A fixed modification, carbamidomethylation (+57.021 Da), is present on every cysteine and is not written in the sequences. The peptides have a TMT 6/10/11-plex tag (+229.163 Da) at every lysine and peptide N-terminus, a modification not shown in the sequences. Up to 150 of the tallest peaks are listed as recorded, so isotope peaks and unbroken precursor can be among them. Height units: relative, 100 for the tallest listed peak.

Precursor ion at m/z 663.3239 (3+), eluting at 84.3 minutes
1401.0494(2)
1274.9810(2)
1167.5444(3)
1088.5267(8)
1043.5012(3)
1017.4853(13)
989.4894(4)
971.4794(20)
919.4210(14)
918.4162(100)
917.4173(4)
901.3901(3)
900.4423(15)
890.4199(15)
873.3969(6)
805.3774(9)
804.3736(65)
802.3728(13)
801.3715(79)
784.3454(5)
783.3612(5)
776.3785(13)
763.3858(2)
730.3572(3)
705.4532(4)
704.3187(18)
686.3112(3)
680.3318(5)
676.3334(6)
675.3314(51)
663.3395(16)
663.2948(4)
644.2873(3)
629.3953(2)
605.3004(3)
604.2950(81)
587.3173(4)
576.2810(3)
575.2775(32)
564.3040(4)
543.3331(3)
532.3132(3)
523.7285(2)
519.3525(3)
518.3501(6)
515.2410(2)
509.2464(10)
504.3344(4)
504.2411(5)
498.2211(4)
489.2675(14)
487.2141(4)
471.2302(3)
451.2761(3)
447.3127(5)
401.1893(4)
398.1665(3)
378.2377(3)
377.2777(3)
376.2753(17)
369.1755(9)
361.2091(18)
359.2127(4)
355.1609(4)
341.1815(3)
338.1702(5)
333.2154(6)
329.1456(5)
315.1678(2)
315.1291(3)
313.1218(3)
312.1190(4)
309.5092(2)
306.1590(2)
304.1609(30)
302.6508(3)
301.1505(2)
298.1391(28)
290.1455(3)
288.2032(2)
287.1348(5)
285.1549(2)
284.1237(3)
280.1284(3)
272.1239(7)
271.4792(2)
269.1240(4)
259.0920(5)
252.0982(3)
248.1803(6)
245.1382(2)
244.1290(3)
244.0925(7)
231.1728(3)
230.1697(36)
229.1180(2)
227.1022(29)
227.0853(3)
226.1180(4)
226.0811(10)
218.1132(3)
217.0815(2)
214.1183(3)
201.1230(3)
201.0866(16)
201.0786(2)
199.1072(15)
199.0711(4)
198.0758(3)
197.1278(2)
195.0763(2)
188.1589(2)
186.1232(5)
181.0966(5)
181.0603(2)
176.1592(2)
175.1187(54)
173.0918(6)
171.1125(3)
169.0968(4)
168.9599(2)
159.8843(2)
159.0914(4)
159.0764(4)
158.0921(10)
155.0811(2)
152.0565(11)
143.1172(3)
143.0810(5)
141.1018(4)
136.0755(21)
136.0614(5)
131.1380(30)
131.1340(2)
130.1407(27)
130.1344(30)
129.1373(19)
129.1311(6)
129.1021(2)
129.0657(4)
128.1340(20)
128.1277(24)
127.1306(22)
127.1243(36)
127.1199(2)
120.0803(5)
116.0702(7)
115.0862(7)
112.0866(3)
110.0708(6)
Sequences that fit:
1. MQDAENVAVPEAAEER	0.99
Modified residues: only the fixed ones; Theoretical neutral mass: 1986.9520 Da; Precursor mass error: -1.0 ppm; Intensity explained: 77%; Bond coverage: 14 of 15; Protein: Eukaryotic translation initiation factor 3 subunit B (EIF3B, P55884); Residues: 1-16
Interpreted peaks: b6 (918.4162); b3 (604.2950); y7 (801.3715); b5 (804.3736); y1 (175.1187); b4 (675.3314); tag reporter (127.1243); whole tag (230.1697); y5 (575.2775); tag reporter (130.1344); tag reporter (131.1380); y2 (304.1609); int. PE (227.1022); int. PEA (298.1391); tag reporter (130.1407); tag reporter (128.1277); tag reporter (127.1306); tag reporter (128.1340); y9 (971.4794); tag reporter (129.1373); b1 (361.2091); y6 (704.3187); int. AE (201.0866); int. PE-CO (199.1072); y8 (900.4423); a6 (890.4199); b6 13C (919.4210); b2 (489.2675); y7 13C (802.3728); a5 (776.3785); b7 (1017.4853); y1-NH3 (158.0921); int. PEAA (369.1755); b5 13C (805.3774); b8 (1088.5267); int. QD (244.0925); int. AA-CO (115.0862); int. EAA (272.1239); int. AE-CO (173.0918); b4 13C (676.3334); tag reporter (129.1311); a1 (333.2154); int. EE (259.0920); int. NV-CO (186.1232); y4 (504.2411); y2-NH3 (287.1348); y7-H2O (783.3612); y7-NH3 (784.3454); int. AA (143.0810); int. PEAAE (498.2211); y4-NH3 (487.2141); y7++ (401.1893); a7 (989.4894); b3 13C (605.3004); int. NV (214.1183); b6-NH3 (901.3901); int. VA-CO (143.1172); immonium R-NH3 (112.0866); y5 13C (576.2810); y6-H2O (686.3112); whole tag 13C (231.1728); int. QDA (315.1291); int. PEA-H2O (280.1284); int. VA (171.1125); int. VP (197.1278); int. NVA (285.1549); tag reporter (131.1340); tag reporter (127.1199)

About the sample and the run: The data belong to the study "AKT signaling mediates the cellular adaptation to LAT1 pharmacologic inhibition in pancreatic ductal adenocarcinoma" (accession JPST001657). Sample: Homo sapiens. The sample: strain: MIA PaCa-2; material: cells. Peptides were generated by digestion with trypsin. Data acquired on Q Exactive.